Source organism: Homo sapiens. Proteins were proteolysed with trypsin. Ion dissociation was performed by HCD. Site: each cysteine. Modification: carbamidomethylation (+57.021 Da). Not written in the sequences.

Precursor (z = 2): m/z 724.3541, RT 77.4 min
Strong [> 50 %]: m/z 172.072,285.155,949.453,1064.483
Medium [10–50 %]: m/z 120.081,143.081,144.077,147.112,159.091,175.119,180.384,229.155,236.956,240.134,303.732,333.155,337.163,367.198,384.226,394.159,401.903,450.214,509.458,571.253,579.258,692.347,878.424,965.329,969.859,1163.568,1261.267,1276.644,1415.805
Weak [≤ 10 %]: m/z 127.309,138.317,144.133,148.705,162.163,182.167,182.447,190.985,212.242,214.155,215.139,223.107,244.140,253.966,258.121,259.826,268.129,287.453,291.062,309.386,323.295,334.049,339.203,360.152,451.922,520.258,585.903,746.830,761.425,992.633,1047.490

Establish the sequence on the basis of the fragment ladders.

The precursor is at m/z 724.3541, its charge is 2+, and its neutral mass is 1446.694 Da.

y ladder as read from the C-terminus, with water plus a proton (19.018) as the base:
y1 175.119: +156.101 = R
y? 450.214: +275.095 = tentatively M(+15.99) + Q, order unknown
y? 579.258: +129.044 = E
y? 692.347: +113.089 = L/I
y? 878.424: +186.077 = W
y? 949.453: +71.029 = A
y? 1064.483: +115.030 = D
y? 1163.568: +99.085 = V
y? 1276.644: +113.076 = L/I
Taking the last y ion from MH+ leaves 171.06 = tentatively G + N, order unknown

b-ion series, N-terminus onward, starting at 1.007 (a proton):
b? 172.072: +171.065 = tentatively G + N, order unknown
b? 285.155: +113.083 = L/I
b? 384.226: +99.071 = V

Sequence with mass gaps: (171.065 Da)LVDAWLE(275.095 Da)R. Leu and Ile weigh the same, so both are written L.

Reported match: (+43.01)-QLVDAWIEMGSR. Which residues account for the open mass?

- (+43.01)-Q: calculated 171.064, observed 171.065
- MGS: calculated 275.094, observed 275.095
Whole peptide: calculated 1446.693 Da, measured 1446.694.

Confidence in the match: 0.99
Peak annotations: 144.077 is a1; 159.091 is imm W; 172.072 is b1; 175.119 is y1; 244.140 is y2-H2O; 268.129 is b2-NH3; 285.155 is b2; 367.198 is b3-NH3; 384.226 is b3; 450.214 is y4; 579.258 is y5; 692.347 is y6; 878.424 is y7; 949.453 is y8; 1064.483 is y9; 1163.568 is y10; 1276.644 is y11